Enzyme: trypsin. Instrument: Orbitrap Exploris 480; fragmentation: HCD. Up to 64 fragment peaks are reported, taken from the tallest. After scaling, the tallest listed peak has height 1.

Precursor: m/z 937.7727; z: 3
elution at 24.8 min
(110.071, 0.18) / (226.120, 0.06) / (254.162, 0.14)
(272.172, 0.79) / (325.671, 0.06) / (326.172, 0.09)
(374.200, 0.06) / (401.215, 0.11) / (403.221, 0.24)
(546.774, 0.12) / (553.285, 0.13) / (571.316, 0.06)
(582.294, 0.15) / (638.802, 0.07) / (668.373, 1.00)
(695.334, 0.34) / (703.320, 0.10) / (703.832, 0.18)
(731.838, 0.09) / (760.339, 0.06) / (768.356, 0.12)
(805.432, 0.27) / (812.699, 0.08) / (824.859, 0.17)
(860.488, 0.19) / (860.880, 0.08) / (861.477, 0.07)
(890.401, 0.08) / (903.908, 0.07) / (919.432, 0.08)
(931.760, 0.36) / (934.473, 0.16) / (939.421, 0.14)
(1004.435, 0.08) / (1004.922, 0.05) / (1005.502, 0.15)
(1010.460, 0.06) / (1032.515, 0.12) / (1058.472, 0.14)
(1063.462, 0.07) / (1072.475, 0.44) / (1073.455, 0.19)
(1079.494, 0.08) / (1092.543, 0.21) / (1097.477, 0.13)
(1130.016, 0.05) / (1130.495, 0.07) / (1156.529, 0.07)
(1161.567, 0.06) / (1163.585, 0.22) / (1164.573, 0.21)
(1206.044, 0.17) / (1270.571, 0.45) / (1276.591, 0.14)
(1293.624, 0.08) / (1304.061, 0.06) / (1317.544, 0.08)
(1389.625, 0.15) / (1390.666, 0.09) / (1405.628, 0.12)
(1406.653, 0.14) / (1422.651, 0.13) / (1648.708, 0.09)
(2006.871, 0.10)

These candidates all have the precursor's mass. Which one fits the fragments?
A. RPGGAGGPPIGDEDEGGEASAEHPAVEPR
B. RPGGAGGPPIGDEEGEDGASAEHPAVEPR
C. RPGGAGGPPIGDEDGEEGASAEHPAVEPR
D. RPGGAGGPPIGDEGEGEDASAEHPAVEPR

Option A, RPGGAGGPPIGDEDEGGEASAEHPAVEPR.

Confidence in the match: secure
Peak annotations:
272.172  y2
401.215  y3
571.316  y5
668.373  y6
805.432  y7
403.221  y7^2
934.473  y8
1005.502  y9
1092.543  y10
546.774  y10^2
1163.585  y11
582.294  y11^2
1406.653  y14
703.832  y14^2
768.356  y15^2
890.401  y17^2
1130.016  y22^2
254.162  b2
553.285  b7
325.671  b8^2
374.200  b9^2
860.488  b10
1032.515  b12
1161.567  b13
1276.591  b14
638.802  b14^2
1405.628  b15
703.320  b15^2
731.838  b16^2
760.339  b17^2
1648.708  b18
824.859  b18^2
903.908  b20^2
939.421  b21^2
2006.871  b22
1072.475  b23^2
1156.529  b25^2
1206.044  b26^2
1270.571  b27^2
326.172  y6-NH3^2
1389.625  y14-NH3
695.334  y14-NH3^2
1063.462  b23-H2O^2
931.760  parent-H2O^3
110.071  imm(H)